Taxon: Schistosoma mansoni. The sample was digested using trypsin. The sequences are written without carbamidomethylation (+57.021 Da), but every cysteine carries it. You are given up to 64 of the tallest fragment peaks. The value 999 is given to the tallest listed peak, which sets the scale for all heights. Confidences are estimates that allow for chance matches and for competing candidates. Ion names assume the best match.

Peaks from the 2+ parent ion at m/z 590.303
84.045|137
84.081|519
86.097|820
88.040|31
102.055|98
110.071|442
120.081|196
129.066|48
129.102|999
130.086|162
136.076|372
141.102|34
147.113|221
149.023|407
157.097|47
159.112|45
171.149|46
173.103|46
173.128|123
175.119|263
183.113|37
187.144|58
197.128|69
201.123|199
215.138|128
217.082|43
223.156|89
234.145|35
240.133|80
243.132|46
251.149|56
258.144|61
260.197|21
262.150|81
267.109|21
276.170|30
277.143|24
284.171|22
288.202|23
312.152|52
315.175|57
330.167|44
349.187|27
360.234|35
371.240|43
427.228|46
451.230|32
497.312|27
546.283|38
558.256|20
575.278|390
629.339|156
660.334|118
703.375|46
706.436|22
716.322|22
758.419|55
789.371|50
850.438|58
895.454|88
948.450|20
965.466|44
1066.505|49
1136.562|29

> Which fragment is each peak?
immonium E-H2O = 84.045 | immonium K-NH3 = 84.081 | immonium L/I = 86.097 | immonium D = 88.040 | immonium E = 102.055 | immonium F = 120.081 | y1 = 175.119 | a2 = 187.144 | b2-H2O = 197.128 | b2 = 215.138 | y2 = 262.150 | b3-H2O = 312.152 | b3 = 330.167 | y5-NH3 = 558.256 | y5 = 575.278 | y6 = 703.375 | y7 = 850.438 | y8 = 965.466 | y9 = 1066.505

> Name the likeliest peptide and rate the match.
ITDFKPSESR
Reliability: secure, 99%

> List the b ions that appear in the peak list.
b2 and b3.

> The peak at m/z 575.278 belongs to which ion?
The identity of the m/z 575.278 peak is y5: the last 5 residues (PSESR), charge 1+.

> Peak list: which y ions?
y1, y2, y5, y6, y7, y8 and y9.

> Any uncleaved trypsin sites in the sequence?
Missed sites: 0.